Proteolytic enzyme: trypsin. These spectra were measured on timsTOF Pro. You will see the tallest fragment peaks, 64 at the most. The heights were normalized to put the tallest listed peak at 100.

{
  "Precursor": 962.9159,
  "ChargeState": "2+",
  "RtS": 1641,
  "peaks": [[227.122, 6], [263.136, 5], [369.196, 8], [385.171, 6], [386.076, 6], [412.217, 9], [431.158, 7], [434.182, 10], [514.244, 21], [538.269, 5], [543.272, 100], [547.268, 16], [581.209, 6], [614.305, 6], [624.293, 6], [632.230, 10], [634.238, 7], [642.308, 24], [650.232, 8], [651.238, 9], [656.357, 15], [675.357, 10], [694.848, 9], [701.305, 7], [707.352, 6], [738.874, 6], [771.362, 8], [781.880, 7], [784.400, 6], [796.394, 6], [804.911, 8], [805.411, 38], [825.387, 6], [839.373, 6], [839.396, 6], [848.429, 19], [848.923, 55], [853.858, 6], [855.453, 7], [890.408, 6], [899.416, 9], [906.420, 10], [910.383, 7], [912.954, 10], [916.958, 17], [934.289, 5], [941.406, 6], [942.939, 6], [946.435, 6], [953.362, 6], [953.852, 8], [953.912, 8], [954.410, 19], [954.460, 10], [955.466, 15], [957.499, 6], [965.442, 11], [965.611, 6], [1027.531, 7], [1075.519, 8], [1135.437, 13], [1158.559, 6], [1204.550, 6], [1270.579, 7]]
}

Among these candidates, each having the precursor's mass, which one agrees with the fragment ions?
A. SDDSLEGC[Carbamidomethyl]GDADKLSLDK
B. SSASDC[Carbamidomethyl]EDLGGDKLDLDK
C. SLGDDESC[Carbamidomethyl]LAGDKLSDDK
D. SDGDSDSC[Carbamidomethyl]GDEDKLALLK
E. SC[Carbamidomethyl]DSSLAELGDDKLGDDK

The answer is E.

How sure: 99%
Ion assignments: 434.182 (y(4)) | 547.268 (y(5)) | 675.357 (y(6)) | 1075.519 (y(10)) | 538.269 (y(10) 2+) | 1204.550 (y(11)) | 694.848 (y(13) 2+) | 781.880 (y(15) 2+) | 839.396 (y(16) 2+) | 650.232 (b(6)) | 1135.437 (b(11)) | 910.383 (y(17)-H2O 2+) | 632.230 (b(6)-H2O) | 953.912 (precursor-H2O 2+) | 954.410 (precursor-NH3 2+)
Likely interfering peptide: TESPVQQEATAQIPDSPK [z=2] - 514.244 (b(5)) | 543.272 (y(5)) | 642.308 (b(6)) | 656.357 (y(6)) | 855.453 (y(8)) | 1027.531 (y(10)) | 1270.579 (b(12))